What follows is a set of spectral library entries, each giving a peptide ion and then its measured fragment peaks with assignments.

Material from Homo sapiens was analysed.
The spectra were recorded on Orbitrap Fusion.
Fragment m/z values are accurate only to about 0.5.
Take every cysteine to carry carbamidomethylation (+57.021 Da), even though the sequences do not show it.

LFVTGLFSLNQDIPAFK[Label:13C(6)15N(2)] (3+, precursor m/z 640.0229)
155.07	116	y1
169.01	102	?
173.09	159	?
183.09	57	?
201.08	127	?
215.24	53	?
217.03	58	?
227.02	67	?
233.12	534	a2
234.16	121	?
235.27	99	?
240.22	96	?
243.11	78	b2-H2O
243.99	53	?
261.09	371	b2
262.10	49	?
272.03	142	?
273.01	53	?
284.15	108	y2-H2O
302.19	308	y2
316.14	123	b6(2+)
330.09	62	?
341.12	51	?
343.10	65	?
358.11	82	?
360.12	56	b3
371.24	75	?
373.13	130	y3
387.19	51	?
401.09	57	?
405.13	78	?
419.25	101	?
437.19	54	?
443.16	71	b4-H2O
452.19	50	y4-H2O
453.33	109	?
454.22	94	?
469.35	59	?
470.24	999	y4
471.20	328	y4 iso1
472.18	103	?
473.24	50	?
518.27	66	b5
519.21	52	?
532.23	79	?
533.31	61	?
583.35	218	y5
584.29	93	y5 iso1
587.28	50	?
631.34	101	b6
698.34	210	y6
699.27	74	y6 iso1
778.17	52	?
809.38	88	y7-NH3 or b15(2+)
810.42	51	?
826.45	136	y7
827.39	70	y7 iso1
923.41	76	y8-NH3
924.46	73	?
940.48	221	y8
941.47	78	y8 iso1
1053.52	53	y9
1140.58	64	y10
1141.52	70	?
Certainty: 99%

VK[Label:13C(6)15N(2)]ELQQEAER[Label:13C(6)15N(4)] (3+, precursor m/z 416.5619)
115.10	159	?
120.07	314	?
129.12	510	?
130.08	217	?
136.08	334	?
137.11	999	?
147.09	180	?
155.03	209	?
157.04	103	?
166.01	124	?
167.02	192	?
169.09	111	?
173.00	110	?
175.06	177	?
183.08	115	b3(2+)
185.13	619	y1
195.08	133	?
197.07	172	?
201.13	183	?
204.10	117	?
215.26	112	?
225.28	180	?
226.11	125	?
233.15	106	?
234.20	115	?
236.19	121	b2
240.10	136	?
248.13	166	?
251.12	212	?
252.12	139	?
258.14	109	?
266.17	98	?
278.13	117	?
294.08	118	?
296.15	142	y2-H2O
313.12	110	?
314.18	259	y2
351.24	146	?
352.18	128	?
365.22	191	b3
367.18	159	y3-H2O
368.22	100	?
376.61	129	?
380.31	106	?
385.22	585	y3
386.20	122	y3 iso1
389.09	100	?
394.18	105	?
407.23	176	?
437.25	115	?
438.37	122	?
452.23	134	?
476.30	172	?
478.21	118	?
487.26	113	?
496.26	161	y4-H2O
514.22	301	y4
515.14	98	y4 iso1
607.23	112	?
624.26	99	?
625.18	245	?
626.19	124	?
642.28	193	y5
736.23	127	?
Certainty: 99%

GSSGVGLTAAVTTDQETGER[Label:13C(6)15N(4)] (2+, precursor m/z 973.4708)
155.05	168	?
171.03	474	?
173.07	186	?
185.08	250	y1
187.10	201	?
199.09	167	?
201.06	175	?
215.11	203	?
227.06	268	?
242.03	194	?
271.05	182	b4-H2O
274.12	261	?
300.06	279	?
340.10	257	?
341.12	186	?
342.13	178	?
343.17	237	?
360.11	221	a5
365.15	182	?
371.06	423	y3
382.17	227	?
414.10	206	?
417.90	345	?
472.23	185	y4
495.34	187	?
513.32	183	?
517.22	233	?
525.27	456	?
540.24	184	b7-H2O
608.38	190	?
626.30	205	?
715.33	179	?
729.37	451	y6
730.37	173	?
826.44	179	?
834.49	573	?
835.43	311	?
918.37	184	?
945.42	339	y8
946.49	225	y8 iso1
955.54	207	?
956.42	181	?
963.49	203	?
964.59	173	?
1046.43	906	y9
1047.43	334	y9 iso1
1145.49	699	y10
1146.50	438	y10 iso1
1147.40	202	?
1216.46	815	y11
1217.44	389	?
1287.50	724	y12
1288.55	376	y12 iso1
1370.83	595	?
1371.67	401	?
1388.54	999	y13
1389.58	592	y13 iso1
1465.65	182	?
1473.65	179	?
1481.74	228	?
1482.67	271	?
1483.72	229	?
1558.66	610	y15
1559.66	379	y15 iso1
Certainty: 99%

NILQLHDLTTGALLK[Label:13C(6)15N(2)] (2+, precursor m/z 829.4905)
137.13	353	y1-H2O
155.08	396	y1
183.05	81	?
185.01	125	?
199.16	73	?
200.09	999	a2
201.12	115	?
228.10	812	b2
229.02	73	?
242.09	270	?
251.13	77	y2-NH3
268.16	289	y2
341.17	398	b3
342.18	78	?
355.24	106	?
366.09	72	?
381.25	128	y3
452.29	94	y4
469.21	192	b4
509.34	105	y5
538.72	207	y10(2+)
582.31	142	b5
594.62	81	?
595.41	192	y11(2+)
610.33	125	y6
639.49	83	b12(2+)
650.58	150	?
691.26	75	a6
696.30	91	?
711.37	142	y7
716.01	336	y13(2+)
719.40	94	b6
720.49	105	?
809.39	213	?
810.37	98	?
820.62	82	precursor-H2O(2+)
824.46	207	y8
825.50	77	y8 iso1
834.40	154	b7
922.44	200	y9-NH3
923.43	86	y9-NH3 iso1
939.50	367	y9
940.48	150	y9 iso1
947.48	122	b8
948.35	106	?
1050.51	134	?
1051.46	97	?
1058.54	111	y10-H2O
1076.57	675	y10
1077.56	311	y10 iso1
1163.55	97	?
1164.51	86	?
1189.63	406	y11
1190.60	236	y11 iso1
1206.61	98	b11
1277.63	358	b12
1278.62	228	b12 iso1
1300.67	145	y12-NH3
1317.67	182	y12
1318.62	119	y12 iso1
1390.68	154	b13
1391.64	125	b13 iso1
1430.73	140	y13
1431.73	98	y13 iso1
Certainty: 99%

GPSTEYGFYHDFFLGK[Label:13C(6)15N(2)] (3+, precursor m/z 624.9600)
155.03	999	b2 or y1
159.04	259	?
171.02	319	?
183.13	228	?
185.11	239	?
188.99	178	?
194.12	357	y2-H2O
199.15	188	?
203.07	168	?
204.10	270	?
211.12	377	?
212.15	912	y2
213.07	130	?
217.05	258	?
228.10	289	?
231.06	140	?
242.12	178	b3
253.06	161	?
268.16	134	?
300.08	277	?
319.14	127	?
325.19	316	y3
331.13	156	?
406.16	345	?
436.22	220	y7(2+)
444.22	204	?
459.16	188	?
472.19	188	b5 or y4
504.14	332	?
518.06	184	y8(2+)
519.19	229	?
520.14	137	?
547.23	154	?
557.28	219	?
561.28	177	b10-H2O(2+)
567.02	182	?
591.48	133	y9(2+)
619.43	360	?
620.29	350	?
632.30	171	?
654.22	142	?
660.36	142	?
670.39	136	?
701.48	298	y11(2+) or b12(2+)
710.27	134	?
734.37	321	y6
735.40	161	y6 iso1
756.89	136	y12-H2O(2+)
767.21	149	?
783.31	129	?
805.39	154	?
871.39	396	y7
872.34	197	y7 iso1
919.46	140	?
1022.38	839	?
1023.37	471	?
1034.45	300	y8
1035.41	204	y8 iso1
1133.38	317	?
1134.41	189	?
1150.39	318	?
1151.38	303	?
1238.53	318	y10
1239.53	191	y10 iso1
Certainty: 99%